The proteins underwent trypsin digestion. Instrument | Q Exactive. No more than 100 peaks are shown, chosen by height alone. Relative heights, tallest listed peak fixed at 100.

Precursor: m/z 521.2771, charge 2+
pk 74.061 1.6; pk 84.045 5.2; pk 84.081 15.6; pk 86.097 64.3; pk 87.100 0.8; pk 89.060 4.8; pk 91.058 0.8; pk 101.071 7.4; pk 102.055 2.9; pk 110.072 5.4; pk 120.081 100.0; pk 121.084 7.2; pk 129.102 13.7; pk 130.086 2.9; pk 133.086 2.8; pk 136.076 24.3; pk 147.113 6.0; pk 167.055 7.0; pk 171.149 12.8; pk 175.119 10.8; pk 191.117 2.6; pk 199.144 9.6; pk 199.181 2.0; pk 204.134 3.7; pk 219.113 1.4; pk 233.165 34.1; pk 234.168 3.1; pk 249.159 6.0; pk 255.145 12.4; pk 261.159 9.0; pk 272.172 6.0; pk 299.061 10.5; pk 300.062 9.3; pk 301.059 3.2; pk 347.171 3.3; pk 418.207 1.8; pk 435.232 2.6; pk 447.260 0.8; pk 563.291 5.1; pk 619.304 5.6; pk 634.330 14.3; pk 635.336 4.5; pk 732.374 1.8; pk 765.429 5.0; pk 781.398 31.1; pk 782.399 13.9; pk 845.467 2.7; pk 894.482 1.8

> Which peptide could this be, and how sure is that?
FLFAQYPR [very strong]

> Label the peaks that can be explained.
84.045 -> Imm-Q-NH3, 86.097 -> Imm-L/I, 87.100 -> Imm-L/I iso1, 101.071 -> Imm-Q, 120.081 -> Imm-F, 121.084 -> Imm-F iso1, 136.076 -> Imm-Y, 175.119 -> y1, 191.117 -> FA-CO internal, 219.113 -> FA internal, 233.165 -> a2, 234.168 -> a2 iso1, 255.145 -> y2-NH3, 261.159 -> b2, 272.172 -> y2, 347.171 -> FAQ internal, 418.207 -> y3-NH3, 435.232 -> y3, 563.291 -> y4, 634.330 -> y5, 635.336 -> y5 iso1, 781.398 -> y6, 782.399 -> y6 iso1, 894.482 -> y7